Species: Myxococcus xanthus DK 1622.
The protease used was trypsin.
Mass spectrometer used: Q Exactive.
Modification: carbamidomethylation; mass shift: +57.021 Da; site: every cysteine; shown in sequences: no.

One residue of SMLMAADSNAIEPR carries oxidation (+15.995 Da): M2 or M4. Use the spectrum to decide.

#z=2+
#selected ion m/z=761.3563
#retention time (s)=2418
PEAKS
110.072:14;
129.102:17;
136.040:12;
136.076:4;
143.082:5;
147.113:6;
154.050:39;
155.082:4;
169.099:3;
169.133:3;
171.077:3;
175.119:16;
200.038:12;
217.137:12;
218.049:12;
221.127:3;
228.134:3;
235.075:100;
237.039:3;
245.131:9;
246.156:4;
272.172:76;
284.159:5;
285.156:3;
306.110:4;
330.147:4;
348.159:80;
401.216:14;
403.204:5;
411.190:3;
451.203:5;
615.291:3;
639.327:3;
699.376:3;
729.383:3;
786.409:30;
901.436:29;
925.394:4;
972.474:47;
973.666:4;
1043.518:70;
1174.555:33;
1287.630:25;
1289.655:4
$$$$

Site = M2; peptide = SM[Oxidation]LMAADSNAIEPR. Putting the modification on M2 matches b_2 at 235.075, b_3 at 348.159 and y_11 at 1174.555; putting it on M4 does not.

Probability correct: 0.99
What each peak is: 143.082 -> internal AA, 171.077 -> b_2-CH4SO, 175.119 -> y_1, 217.137 -> internal LM-CO, 235.075 -> b_2, 245.131 -> internal LM, 272.172 -> y_2, 284.159 -> b_3-CH4SO, 330.147 -> b_3-H2O, 348.159 -> b_3, 401.216 -> y_3, 699.376 -> y_6, 786.409 -> y_7, 901.436 -> y_8, 972.474 -> y_9, 1043.518 -> y_10, 1174.555 -> y_11, 1287.630 -> y_12